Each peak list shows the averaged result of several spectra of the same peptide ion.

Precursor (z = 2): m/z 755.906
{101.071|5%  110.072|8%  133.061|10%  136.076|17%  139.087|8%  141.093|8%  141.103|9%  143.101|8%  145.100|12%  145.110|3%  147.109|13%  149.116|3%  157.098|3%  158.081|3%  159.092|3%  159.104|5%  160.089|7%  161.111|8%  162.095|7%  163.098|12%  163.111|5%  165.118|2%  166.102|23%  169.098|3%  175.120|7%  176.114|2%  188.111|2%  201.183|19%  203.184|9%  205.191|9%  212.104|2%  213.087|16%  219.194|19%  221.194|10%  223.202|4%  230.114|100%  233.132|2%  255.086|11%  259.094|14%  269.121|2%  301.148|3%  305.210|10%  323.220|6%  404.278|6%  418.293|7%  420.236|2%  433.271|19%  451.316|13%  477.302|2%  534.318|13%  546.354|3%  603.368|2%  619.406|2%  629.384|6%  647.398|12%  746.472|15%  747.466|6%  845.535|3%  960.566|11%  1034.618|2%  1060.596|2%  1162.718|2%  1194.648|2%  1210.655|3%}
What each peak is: y_1 +N 133.061, y_2 +P 230.114, y_3 +A 301.148, b_1 +(+304.21)-Q 433.271, b_2 +T 534.318, b_3 +I 647.398, b_4 +V 746.472, b_5 +V 845.535, b_6 +D 960.566, b_8 +YS 1210.655, y_2-H2O 212.104, y_2-NH3 213.087, b_3-H2O 629.384, a_3 619.406, int(AP-CO) 141.103, int(AP) 169.098, imm. Q 101.071, imm. Y 136.076, tag ion 305.210, b_4 iso1 747.466
Best match: (+304.21)-QTIVVDYSAPN - 99%
Calculated monoisotopic mass: 1509.7982 Da
Intensity explained: 47%
Protein match: Arginine--tRNA ligase (argS, P11875)
Species: Escherichia coli

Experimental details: The biological material was derived from Escherichia coli. Fragment ions were generated by HCD.